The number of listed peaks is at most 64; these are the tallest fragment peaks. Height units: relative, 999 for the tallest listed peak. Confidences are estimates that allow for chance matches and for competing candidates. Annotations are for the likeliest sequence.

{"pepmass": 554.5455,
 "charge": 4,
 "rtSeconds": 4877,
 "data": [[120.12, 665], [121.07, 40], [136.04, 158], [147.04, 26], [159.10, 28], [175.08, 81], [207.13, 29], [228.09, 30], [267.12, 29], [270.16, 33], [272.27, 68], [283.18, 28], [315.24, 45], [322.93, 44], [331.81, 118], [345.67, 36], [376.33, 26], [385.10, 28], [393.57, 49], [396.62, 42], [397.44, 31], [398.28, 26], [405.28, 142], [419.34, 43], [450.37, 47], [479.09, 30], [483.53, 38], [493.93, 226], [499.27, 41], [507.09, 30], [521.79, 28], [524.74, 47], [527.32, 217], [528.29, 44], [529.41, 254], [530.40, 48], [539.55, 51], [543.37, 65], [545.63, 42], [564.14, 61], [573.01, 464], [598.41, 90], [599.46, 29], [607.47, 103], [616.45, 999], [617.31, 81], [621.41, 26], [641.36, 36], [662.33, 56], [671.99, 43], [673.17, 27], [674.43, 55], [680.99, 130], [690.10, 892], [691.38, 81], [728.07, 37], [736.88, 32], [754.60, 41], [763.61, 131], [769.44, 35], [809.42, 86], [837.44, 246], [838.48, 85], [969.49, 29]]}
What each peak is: {"y1 +R": 175.08, "y4 +IVR": 543.37, "y8²⁺": 493.93, "y9²⁺ +A": 529.41, "y10²⁺ +S": 573.01, "y11²⁺ +S": 616.45, "y12²⁺ +F": 690.10, "y13²⁺ +F": 763.61, "b2 +LR": 270.16, "b4 +QE": 527.32, "b5²⁺ +Y": 345.67, "b6 +F": 837.44, "y5-NH3": 641.36, "y6-NH3": 769.44, "y11-H2O²⁺": 607.47, "a6": 809.42, "y12-H2O²⁺ or b17³⁺": 680.99, "Imm-F": 120.12, "Imm-Y": 136.04, "b4 M+1": 528.29, "b6 M+1": 838.48}
Assignment: LRQEYFFSSASIQDIVRR - uncertain; alternatively LRQEYFFSSASLQDIVRR - uncertain
These differ only by I and L, which have the same mass.
Neutral mass: 2214.153 Da

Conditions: The study's record names Rhizobium sp. Leaf68 and Sphingomonas sp. Leaf257. The protease here was trypsin. Instrument used: Orbitrap Fusion. Fragmentation used: HCD. Expect fragment mass errors of up to 0.5 m/z.